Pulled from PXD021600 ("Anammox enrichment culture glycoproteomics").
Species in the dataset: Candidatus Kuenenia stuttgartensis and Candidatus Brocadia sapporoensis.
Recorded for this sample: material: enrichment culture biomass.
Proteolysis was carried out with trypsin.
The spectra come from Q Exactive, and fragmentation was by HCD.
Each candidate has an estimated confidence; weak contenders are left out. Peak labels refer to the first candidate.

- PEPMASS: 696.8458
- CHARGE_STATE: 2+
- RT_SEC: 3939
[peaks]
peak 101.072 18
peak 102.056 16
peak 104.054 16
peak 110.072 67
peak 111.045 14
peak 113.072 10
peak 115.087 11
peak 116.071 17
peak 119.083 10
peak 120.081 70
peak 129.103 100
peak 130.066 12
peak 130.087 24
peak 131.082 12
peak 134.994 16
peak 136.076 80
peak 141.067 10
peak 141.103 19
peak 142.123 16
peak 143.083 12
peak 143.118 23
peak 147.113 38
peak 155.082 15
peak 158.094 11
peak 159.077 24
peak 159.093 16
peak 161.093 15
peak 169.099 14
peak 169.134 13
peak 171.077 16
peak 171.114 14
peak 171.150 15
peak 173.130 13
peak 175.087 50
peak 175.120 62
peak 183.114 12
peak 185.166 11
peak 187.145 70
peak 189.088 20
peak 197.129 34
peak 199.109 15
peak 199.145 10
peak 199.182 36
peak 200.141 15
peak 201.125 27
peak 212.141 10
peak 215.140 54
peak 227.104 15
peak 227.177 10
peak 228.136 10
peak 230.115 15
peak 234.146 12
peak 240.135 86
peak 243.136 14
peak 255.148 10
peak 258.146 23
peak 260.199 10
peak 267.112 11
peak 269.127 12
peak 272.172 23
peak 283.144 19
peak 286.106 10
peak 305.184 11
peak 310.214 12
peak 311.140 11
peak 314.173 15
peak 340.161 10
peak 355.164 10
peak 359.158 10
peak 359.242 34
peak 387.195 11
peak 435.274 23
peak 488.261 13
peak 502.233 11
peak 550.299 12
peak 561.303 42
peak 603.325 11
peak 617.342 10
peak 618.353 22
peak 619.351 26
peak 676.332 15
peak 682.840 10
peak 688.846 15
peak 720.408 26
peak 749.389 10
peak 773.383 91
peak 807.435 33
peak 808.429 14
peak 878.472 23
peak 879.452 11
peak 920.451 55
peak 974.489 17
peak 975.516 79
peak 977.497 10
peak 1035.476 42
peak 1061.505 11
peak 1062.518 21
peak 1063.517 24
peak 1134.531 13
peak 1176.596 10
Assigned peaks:
  975.516 y9
  120.081 immonium F
  175.120 y1
  807.435 y7
  720.408 y6
  435.274 y3
  878.472 y8
  189.088 b2
  171.077 b2-H2O
  161.093 a2
  488.261 y9++
  550.299 y4
  158.094 y1-NH3
  286.106 b3-H2O
Candidate peptides:
1) STDNPASGIDFIR, 99%
Modifications: none; Formula: C59H93N17O22; Theoretical neutral mass: 1391.6681 Da; Precursor error: +6.4 ppm; Share of listed intensity explained: 18%; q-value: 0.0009; From protein: Glutamine--tRNA ligase (glnS, A0A6G7GWY6); Precursor neutral mass: 1391.677 Da; Order not shown by the fragments: S1-T2, D3-N4, G8-I9, F11-I12